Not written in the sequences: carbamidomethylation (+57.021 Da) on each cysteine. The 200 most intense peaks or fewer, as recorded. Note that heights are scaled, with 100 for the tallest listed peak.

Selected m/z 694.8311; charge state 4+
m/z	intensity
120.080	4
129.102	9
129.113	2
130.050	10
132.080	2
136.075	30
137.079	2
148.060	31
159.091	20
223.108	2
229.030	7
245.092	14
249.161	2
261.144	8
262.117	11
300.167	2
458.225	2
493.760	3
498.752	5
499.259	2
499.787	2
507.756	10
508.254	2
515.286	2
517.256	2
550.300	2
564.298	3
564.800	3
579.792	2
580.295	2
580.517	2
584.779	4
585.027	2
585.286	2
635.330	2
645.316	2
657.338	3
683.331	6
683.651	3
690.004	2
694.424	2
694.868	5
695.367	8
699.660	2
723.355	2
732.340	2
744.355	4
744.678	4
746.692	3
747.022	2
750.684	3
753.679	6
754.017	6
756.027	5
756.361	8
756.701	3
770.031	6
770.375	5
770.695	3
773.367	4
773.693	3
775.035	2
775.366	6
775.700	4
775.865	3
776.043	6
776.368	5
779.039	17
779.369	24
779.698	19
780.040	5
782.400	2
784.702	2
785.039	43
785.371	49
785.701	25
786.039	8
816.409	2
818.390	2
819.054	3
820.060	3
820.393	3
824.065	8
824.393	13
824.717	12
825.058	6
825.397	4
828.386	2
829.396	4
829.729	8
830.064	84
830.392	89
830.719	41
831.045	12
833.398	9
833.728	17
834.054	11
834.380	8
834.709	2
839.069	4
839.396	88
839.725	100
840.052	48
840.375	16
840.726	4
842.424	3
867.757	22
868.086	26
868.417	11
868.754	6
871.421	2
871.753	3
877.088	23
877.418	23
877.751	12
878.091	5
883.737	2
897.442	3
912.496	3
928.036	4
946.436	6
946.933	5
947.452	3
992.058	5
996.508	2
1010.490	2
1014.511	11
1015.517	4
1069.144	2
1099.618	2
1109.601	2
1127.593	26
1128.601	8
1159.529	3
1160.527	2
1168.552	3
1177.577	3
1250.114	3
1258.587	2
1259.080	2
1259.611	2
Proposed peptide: KETRASERAEMMELNDRFASYIE
Est. probability: 0.99
PTMs: none
Calculated monoisotopic mass: 2775.2956 Da
Error: -0.1 ppm
Source protein: Glial fibrillary acidic protein (GFAP, P14136)
Position in protein: 63-85
Identified fragments:
ion	m/z
y1	148.060
y2	261.144
b10^2	579.792
b11^2	645.316
b13^2	775.366
b16^2	946.436
b17^3	683.331
b18^3	732.340
b19^3	756.027
b20^3	785.039
b21^2	1258.587
b21^3	839.396
b22^3	877.088
y1-H2O	130.050
b20-NH3^2	1168.552
internal-LNDR	499.259
imm. F	120.080
imm. R	129.113
imm. Y	136.075
imm. Y iso1	137.079
b10^2 iso1	580.295
b19^3 iso1	756.361
b19^3 iso2	756.701
b13^2 iso1	775.865
b13^2 iso2	776.368
b20^3 iso1	785.371
b20^3 iso2	785.701
b20^3 iso3	786.039
b21^3 iso1	839.725
b21^3 iso2	840.052
b22^3 iso1	877.418
b22^3 iso2	877.751
b22^3 iso3	878.091
b16^2 iso1	946.933
b21^2 iso1	1259.080

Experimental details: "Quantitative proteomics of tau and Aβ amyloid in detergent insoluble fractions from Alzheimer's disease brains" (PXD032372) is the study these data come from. The sample material stems from Homo sapiens. The sample: material: frontal cortex; clinical group: Alzheimer's disease. Proteins were digested with Lys-N. Mass spectrometer Orbitrap Eclipse, fragmentation HCD.